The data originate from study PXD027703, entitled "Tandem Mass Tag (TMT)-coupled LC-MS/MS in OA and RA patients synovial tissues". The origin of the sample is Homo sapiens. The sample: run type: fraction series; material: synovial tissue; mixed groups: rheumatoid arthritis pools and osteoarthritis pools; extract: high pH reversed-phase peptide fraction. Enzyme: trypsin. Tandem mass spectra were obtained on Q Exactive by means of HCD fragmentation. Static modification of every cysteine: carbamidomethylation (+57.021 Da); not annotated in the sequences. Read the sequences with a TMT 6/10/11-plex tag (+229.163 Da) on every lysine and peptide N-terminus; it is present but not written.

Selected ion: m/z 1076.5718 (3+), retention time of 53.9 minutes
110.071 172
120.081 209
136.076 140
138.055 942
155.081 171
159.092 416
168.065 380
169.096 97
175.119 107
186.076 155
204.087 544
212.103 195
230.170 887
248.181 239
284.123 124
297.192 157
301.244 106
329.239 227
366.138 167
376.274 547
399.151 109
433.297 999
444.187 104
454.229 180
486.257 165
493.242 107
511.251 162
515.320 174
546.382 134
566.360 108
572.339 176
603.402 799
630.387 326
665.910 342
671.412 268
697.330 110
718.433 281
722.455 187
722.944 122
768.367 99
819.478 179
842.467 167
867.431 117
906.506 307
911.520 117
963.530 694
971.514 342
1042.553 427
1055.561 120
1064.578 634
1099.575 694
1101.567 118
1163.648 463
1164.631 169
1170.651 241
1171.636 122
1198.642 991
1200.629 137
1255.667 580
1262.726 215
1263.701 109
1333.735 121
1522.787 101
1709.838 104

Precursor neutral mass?
By the relation M = (m/z − 1.00728) × 3, M is 3226.694 Da.

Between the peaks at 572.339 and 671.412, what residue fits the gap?
A residue mass of 99.068, that of valine (V), matches the observed gap of 99.073.

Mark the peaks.
155.08 is int. GP, 159.09 is immonium W, 212.10 is int. GPG, 230.17 is cleaved tag, 301.24 is a1, 329.24 is b1, 376.27 is y1, 433.30 is y2, 444.19 is int. GEWA, 454.23 is int. PGLGE, 515.32 is b2, 546.38 is y3, 572.34 is b3, 603.40 is y4, 671.41 is b4, 718.43 is y5, 819.48 is y6, 842.47 is b6, 906.51 is y7, 963.53 is y8, 971.51 is b7, 1042.55 is b8, 1064.58 is y9, 1099.58 is b9, 1163.65 is y10, 1170.65 is a10, 1198.64 is b10, 1255.67 is b11, 1262.73 is y11

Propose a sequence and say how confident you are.
VWGVGNEAGVGPGLGEWAVVTGSTDGIGK (confident)

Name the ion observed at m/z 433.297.
The annotation at m/z 433.297 is y2, which stands for the last 2 residues (GK), charge 1+.

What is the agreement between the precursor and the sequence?
With a calculated m/z of 1076.5749, the error comes to -2.9 ppm.

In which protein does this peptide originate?
Very-long-chain 3-oxoacyl-CoA reductase (HSD17B12, Q53GQ0), residues 36 to 64.

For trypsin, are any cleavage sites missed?
None present.